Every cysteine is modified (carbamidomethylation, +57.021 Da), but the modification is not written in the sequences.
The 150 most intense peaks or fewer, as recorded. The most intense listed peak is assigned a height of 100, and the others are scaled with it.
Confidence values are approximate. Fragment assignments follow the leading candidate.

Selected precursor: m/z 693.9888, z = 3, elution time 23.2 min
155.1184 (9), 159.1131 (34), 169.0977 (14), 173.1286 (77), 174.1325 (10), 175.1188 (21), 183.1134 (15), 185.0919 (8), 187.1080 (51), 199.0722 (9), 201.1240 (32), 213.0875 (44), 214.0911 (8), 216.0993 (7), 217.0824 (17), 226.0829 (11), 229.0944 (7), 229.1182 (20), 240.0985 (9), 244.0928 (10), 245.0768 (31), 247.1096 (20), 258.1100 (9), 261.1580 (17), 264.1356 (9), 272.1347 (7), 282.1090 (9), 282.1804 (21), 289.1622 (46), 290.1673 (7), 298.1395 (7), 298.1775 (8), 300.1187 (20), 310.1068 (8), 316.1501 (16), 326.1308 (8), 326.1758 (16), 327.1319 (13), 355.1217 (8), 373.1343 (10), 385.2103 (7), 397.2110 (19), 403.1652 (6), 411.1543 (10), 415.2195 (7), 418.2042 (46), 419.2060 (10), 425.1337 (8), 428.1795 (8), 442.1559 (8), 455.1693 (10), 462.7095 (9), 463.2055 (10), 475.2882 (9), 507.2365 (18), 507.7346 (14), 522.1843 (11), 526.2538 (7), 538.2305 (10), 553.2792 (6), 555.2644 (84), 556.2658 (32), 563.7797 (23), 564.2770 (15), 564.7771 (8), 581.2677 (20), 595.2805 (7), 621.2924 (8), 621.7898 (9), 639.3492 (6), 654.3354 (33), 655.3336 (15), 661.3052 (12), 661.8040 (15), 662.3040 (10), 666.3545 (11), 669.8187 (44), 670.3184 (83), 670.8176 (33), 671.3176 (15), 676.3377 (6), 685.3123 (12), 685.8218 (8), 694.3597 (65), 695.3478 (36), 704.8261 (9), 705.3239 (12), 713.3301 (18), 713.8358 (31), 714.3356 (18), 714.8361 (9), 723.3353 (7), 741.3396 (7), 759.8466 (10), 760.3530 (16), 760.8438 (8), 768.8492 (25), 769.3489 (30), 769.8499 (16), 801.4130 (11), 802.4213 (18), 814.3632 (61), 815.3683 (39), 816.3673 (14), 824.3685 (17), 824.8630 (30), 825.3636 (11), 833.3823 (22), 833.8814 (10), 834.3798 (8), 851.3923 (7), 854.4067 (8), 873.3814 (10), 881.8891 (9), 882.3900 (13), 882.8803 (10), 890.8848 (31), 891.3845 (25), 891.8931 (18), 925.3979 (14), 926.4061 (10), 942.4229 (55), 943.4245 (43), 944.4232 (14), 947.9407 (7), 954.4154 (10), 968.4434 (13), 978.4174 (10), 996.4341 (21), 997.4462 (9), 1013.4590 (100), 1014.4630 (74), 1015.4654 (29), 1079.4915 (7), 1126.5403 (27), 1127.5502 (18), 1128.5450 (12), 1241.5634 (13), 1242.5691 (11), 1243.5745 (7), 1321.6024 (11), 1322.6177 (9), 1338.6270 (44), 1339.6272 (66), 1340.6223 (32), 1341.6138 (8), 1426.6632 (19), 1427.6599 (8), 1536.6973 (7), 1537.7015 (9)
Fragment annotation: 175.1188: y1 | 289.1622: y2 | 418.2042: y3 | 555.2644: y4 | 654.3354: y5 | 814.3632: y6 | 942.4229: y7 | 1013.4590: y8 | 507.2365: y8^2+ | 1126.5403: y9 | 563.7797: y9^2+ | 1241.5634: y10 | 621.2924: y10^2+ | 1338.6270: y11 | 669.8187: y11^2+ | 713.3301: y12^2+ | 1536.6973: y13 | 768.8492: y13^2+ | 833.3823: y14^2+ | 890.8848: y15^2+ | 187.1080: b2 | 415.2195: b4 | 954.4154: b9 | 272.1347: y2-NH3 | 538.2305: y4-NH3 | 925.3979: y7-NH3 | 462.7095: y7-H2O^2+ | 463.2055: y7-NH3^2+ | 996.4341: y8-NH3 | 1321.6024: y11-NH3 | 661.3052: y11-NH3^2+ | 704.8261: y12-NH3^2+ | 759.8466: y13-H2O^2+ | 824.3685: y14-H2O^2+ | 824.8630: y14-NH3^2+ | 881.8891: y15-H2O^2+ | 169.0977: b2-H2O | 282.1804: b3-H2O | 397.2110: b4-H2O | 526.2538: b5-H2O | 159.1131: a2 | 926.4061: a9 | 173.1286: int(SI-CO) | 183.1134: int(SI-H2O) | 185.0919: int(SP) | 199.0722: int(Q[-17.0265]S) | 201.1240: int(SI) | 213.0875: int(PD) | 216.0993: int(EN-CO) | 217.0824: int(DE-CO) | 226.0829: int(EN-H2O) | 229.1182: int(ID) | 244.0928: int(EN) | 245.0768: int(DE) | 282.1090: int(SPD-H2O) | 298.1395: int(SID-H2O) | 300.1187: int(SPD) | 316.1501: int(SID) | 411.1543: int(Q[-17.0265]SPD) | 174.1325: int(SI-CO) isotope | 214.0911: int(PD) isotope | 290.1673: y2 isotope | 419.2060: y3 isotope | 507.7346: y8^2+ isotope | 556.2658: y4 isotope | 564.2770: y9^2+ isotope | 564.7771: y9^2+ 2nd isotope | 621.7898: y10^2+ isotope | 655.3336: y5 isotope | 661.8040: y11-NH3^2+ isotope | 662.3040: y11-NH3^2+ 2nd isotope | 705.3239: y12-NH3^2+ isotope | 713.8358: y12^2+ isotope | 714.3356: y12^2+ 2nd isotope | 714.8361: y12^2+ 3rd isotope | 760.3530: y13-H2O^2+ isotope | 769.3489: y13^2+ isotope | 769.8499: y13^2+ 2nd isotope | 815.3683: y6 isotope | 816.3673: y6 2nd isotope | 825.3636: y14-NH3^2+ isotope | 833.8814: y14^2+ isotope | 834.3798: y14^2+ 2nd isotope | 882.3900: y15-H2O^2+ isotope | 891.3845: y15^2+ isotope | 891.8931: y15^2+ 2nd isotope | 943.4245: y7 isotope | 944.4232: y7 2nd isotope | 997.4462: y8-NH3 isotope | 1014.4630: y8 isotope | 1015.4654: y8 2nd isotope | 1127.5502: y9 isotope | 1128.5450: y9 2nd isotope | 1242.5691: y10 isotope | 1243.5745: y10 2nd isotope | 1339.6272: y11 isotope | 1340.6223: y11 2nd isotope | 1537.7015: y13 isotope
Best match: VSIDEQ[-17.0265]SPDIAQCVHENR
Conf.: 75%
Neutral mass: 2078.945 Da

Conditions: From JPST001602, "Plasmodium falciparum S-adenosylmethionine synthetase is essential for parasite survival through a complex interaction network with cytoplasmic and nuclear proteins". The study characterises S-adenosylmethionine synthetase (PfSAMS) of Plasmodium falciparum with a conditional knockdown and proximity-dependent biotin identification (BioID). Parasite lines expressing PfSAMS fused to GFP-BirA were biotin-labelled, and biotinylated proteins from schizonts or gametocytes were enriched on streptavidin and compared with controls to define the PfSAMS interaction network. Experimental condition: organism: Plasmodium falciparum; strain: NF54; extract: streptavidin pull-down of biotinylated proteins; method: nanoLC-MS/MS Orbitrap Exploris 480 DDA positive mode. Peptides were produced with trypsin as the protease. Method used for fragmentation: HCD.